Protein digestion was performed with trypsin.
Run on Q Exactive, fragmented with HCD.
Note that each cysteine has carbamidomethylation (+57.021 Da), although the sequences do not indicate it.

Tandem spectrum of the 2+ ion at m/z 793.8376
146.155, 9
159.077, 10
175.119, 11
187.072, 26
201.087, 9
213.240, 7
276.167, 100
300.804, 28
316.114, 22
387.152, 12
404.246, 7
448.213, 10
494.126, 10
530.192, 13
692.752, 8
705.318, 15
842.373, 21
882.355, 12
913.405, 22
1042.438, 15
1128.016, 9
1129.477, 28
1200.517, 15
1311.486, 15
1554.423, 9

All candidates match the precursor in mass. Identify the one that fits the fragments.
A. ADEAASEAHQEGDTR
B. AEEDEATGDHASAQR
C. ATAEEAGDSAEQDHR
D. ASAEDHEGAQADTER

A fits best.

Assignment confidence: 99%
Peak identities: 175.12 y1, 276.17 y2, 448.21 y4, 705.32 y6, 842.37 y7, 913.41 y8, 1042.44 y9, 1129.48 y10, 1200.52 y11, 187.07 b2, 316.11 b3, 387.15 b4, 882.36 b9, 1311.49 b13, 159.08 a2, 201.09 internal EA